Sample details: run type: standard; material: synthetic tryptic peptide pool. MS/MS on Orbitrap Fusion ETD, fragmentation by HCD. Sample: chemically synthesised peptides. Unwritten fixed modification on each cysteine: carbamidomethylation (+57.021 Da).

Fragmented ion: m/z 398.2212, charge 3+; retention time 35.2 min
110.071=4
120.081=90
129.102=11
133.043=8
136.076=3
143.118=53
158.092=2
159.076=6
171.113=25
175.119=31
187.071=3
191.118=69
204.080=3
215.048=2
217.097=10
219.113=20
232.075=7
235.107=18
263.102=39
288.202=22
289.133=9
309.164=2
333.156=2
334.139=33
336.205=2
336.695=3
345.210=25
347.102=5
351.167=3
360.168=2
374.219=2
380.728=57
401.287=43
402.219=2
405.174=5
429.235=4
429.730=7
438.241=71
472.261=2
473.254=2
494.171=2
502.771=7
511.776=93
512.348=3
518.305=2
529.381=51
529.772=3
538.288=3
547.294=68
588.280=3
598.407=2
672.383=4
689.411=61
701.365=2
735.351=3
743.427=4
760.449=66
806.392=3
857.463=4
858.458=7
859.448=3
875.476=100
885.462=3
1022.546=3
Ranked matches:
1) VAFDACKLLR (prob. 0.99)
Modifications: only the fixed ones
Elemental formula: C53H89N15O14S
Monoisotopic mass: 1191.6434 Da
Matched intensity: 94%
Backbone bonds with an ion: 9 of 9
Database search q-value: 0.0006
Order not shown by the fragments: none
What each peak is: 875.476 -> y7, 511.776 -> y8++, 120.081 -> immonium F, 438.241 -> y7++, 191.118 -> int AF-CO, 547.294 -> y9++, 760.449 -> y6, 689.411 -> y5, 380.728 -> y6++, 143.118 -> a2, 529.381 -> y4, 401.287 -> y3, 263.102 -> int FD, 334.139 -> int AFD, 175.119 -> y1, 171.113 -> b2, 345.210 -> y5++, 288.202 -> y2, 219.113 -> int AF, 235.107 -> int FD-CO, 289.133 -> int CK, 133.043 -> immonium C(cam), 232.075 -> int AC, 429.730 -> y7-NH3++, 502.771 -> y8-H2O++, 159.076 -> int DA-CO, 405.174 -> int AFDA, 347.102 -> int DAC, 672.383 -> y5-NH3, 857.463 -> y7-H2O, 743.427 -> y6-NH3, 429.235 -> y7-H2O++, 538.288 -> y9-H2O++, 204.080 -> int AC-CO, 187.071 -> int DA, 336.695 -> y5-NH3++, 1022.546 -> y8, 494.171 -> int FDAC, 158.092 -> y1-NH3, 473.254 -> int ACKL, 360.168 -> int ACK, 402.219 -> int CKL